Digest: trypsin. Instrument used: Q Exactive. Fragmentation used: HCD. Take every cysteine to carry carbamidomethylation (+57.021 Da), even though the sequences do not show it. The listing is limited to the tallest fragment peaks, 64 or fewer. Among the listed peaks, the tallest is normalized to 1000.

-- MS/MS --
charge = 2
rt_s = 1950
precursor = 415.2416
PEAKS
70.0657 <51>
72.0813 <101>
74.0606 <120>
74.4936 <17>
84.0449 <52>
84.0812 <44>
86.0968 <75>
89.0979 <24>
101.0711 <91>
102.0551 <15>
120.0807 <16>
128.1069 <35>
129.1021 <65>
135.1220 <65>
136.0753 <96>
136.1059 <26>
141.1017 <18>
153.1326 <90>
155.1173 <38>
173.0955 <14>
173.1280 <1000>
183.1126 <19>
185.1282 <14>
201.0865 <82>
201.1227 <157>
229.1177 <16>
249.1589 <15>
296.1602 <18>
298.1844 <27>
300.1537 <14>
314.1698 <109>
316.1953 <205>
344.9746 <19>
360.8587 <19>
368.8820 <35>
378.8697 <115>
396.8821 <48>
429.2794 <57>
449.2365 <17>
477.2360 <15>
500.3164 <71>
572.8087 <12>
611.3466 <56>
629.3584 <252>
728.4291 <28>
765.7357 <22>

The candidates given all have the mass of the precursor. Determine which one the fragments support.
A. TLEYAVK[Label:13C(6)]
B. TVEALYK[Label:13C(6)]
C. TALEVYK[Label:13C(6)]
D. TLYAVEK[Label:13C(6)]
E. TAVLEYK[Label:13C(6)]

B, that is, TVEALYK[Label:13C(6)]. Matched b and y fragment ions: 2 for A, 7 for B, 4 for C, 3 for D and 4 for E.

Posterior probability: 99%
Peak labels:
153.1326,y1+ +K[Label:13C(6)]
316.1953,y2+ +Y
429.2794,y3+ +L
500.3164,y4+ +A
629.3584,y5+ +E
728.4291,y6+ +V
201.1227,b2+ +TV
135.1220,y1-H2O+
136.1059,y1-NH3+
298.1844,y2-H2O+
611.3466,y5-H2O+
183.1126,b2-H2O+
74.0606,a1+
173.1280,a2+
185.1282,AL internal
201.0865,EA internal
229.1177,VE internal
296.1602,EAL-H2O internal
300.1537,VEA internal
314.1698,EAL internal
477.2360,EALY internal
72.0813,immonium V
84.0449,immonium E-H2O
86.0968,immonium L/I
102.0551,immonium E
136.0753,immonium Y